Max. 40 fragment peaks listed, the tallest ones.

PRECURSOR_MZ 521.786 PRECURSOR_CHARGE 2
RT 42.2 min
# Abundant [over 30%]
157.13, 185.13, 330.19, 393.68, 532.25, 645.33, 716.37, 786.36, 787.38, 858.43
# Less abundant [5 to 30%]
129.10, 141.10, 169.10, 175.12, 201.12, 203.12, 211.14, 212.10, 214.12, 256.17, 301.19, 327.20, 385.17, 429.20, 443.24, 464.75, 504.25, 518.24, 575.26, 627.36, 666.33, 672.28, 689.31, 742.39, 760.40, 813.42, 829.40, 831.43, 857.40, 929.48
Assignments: y1 at 175.12, y5 at 532.25, y6 at 645.33, y7 at 716.37, y10 at 929.48, b2 at 185.13, b3 at 256.17, b4 at 327.20, a2 at 157.13, int. AAA at 214.12
Best candidate: LAAAALGGNER (prob. 99%)
Formula: C43H75N15O15
Theoretical neutral mass: 1041.5567 Da
Bonds covered: 7 of 10
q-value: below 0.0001
From protein: Biotin-dependent 3-methylcrotonyl-coenzyme A carboxylase beta1 subunit (accD1, I6YDK7)
Precursor neutral mass: 1041.557 Da
Probably mixed in: AIAPNGPMDR, 2+, precursor 521.26. Ions: y4 at 518.24, y5 at 575.26, y6 at 689.31, y7 at 786.36, y8 at 857.40

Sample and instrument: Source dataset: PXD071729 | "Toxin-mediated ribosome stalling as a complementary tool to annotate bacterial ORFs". The origin of the sample is Mycobacterium tuberculosis H37Rv. Enzymatic digestion was performed using trypsin. Data were collected on Orbitrap Eclipse.